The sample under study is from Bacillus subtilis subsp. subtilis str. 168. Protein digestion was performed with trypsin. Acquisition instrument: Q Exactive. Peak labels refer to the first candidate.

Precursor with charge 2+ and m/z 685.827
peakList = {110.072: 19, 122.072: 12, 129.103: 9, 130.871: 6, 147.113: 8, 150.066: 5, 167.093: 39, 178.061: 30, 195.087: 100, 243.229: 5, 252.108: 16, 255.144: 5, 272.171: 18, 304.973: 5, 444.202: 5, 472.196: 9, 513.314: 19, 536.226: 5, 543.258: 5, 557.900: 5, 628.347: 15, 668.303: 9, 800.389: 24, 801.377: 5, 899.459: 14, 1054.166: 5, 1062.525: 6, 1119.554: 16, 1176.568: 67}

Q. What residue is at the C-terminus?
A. Arginine, R.

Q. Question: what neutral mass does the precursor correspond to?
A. The value is 1369.639 Da, the product of (m/z − 1.00728) and 2.

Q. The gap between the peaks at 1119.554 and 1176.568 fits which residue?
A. A gap of 57.014 fits glycine (G), residue mass 57.021.

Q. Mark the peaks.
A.
* 272.171 = y2
* 513.314 = y4
* 628.347 = y5
* 800.389 = y7
* 899.459 = y8
* 1062.525 = y9
* 1119.554 = y10
* 1176.568 = y11
* 195.087 = b2
* 252.108 = b3
* 472.196 = b5
* 255.144 = y2-NH3
* 167.093 = a2
* 444.202 = a5
* 110.072 = H immonium

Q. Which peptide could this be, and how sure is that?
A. GHGGYVGDDQIPR, probability 0.99

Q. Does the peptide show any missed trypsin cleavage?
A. No site was missed.

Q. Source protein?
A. 1,4-dihydroxy-2-naphthoyl-CoA synthase (menB, P23966), residues 79 to 91.

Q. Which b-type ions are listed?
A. b2, b3 and b5.

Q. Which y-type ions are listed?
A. y2, y4, y5, y7, y8, y9, y10 and y11.